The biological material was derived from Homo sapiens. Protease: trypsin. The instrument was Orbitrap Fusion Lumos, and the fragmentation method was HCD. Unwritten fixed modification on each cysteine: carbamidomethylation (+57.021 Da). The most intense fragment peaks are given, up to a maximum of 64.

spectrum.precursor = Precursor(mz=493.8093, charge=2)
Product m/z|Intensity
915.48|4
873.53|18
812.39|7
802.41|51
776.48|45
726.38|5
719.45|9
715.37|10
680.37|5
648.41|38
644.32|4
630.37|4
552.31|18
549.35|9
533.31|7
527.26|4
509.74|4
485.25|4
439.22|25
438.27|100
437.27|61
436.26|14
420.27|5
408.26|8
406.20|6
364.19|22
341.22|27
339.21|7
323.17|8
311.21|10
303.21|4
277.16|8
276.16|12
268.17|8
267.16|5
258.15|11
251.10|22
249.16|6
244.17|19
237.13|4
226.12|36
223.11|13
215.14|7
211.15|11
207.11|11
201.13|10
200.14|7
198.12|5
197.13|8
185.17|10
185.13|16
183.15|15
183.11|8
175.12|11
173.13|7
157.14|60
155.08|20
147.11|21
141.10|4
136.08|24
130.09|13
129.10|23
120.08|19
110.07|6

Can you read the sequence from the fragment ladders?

The precursor at m/z 493.8093, charge 2+, has a neutral mass of 985.604 Da.

y ions, from the C-terminus, starting at water plus a proton (19.018):
y1 147.11: +128.09 = K
y2 244.17: +97.06 = P
y3 341.22: +97.05 = P
y4 438.27: +97.05 = P
y6 648.41: +210.14 = perhaps L/I + P (order unknown)
y7 719.45: +71.04 = A
y8 776.48: +57.03 = G
y9 873.53: +97.05 = P
Step from the final y ion to the whole peptide (MH+): 113.08 = L/I

b ladder (N-terminus first), start = proton (1.007):
b2 211.15: +210.14 = perhaps L/I + P (order unknown)
b3 268.17: +57.02 = G
b4 339.21: +71.04 = A
b5 436.26: +97.05 = P
b6 549.35: +113.09 = L/I

The assignment is LPGAPLPPPK, and calculation gives its mass as 985.596 Da. Note that the steps do not separate L from I.

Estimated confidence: 0.99
Annotated peaks: y1-H2O = 129.10 | y1-NH3 = 130.09 | y1 = 147.11 | PG internal = 155.08 | a2 = 183.15 | b2 = 211.15 | PGA internal = 226.12 | y2 = 244.17 | b3 = 268.17 | a4 = 311.21 | PGAP internal = 323.17 | b4 = 339.21 | y3 = 341.22 | a5 = 408.26 | b5 = 436.26 | y9++ = 437.27 | y4 = 438.27 | b6 = 549.35 | y6 = 648.41 | y7 = 719.45 | y8 = 776.48 | y9 = 873.53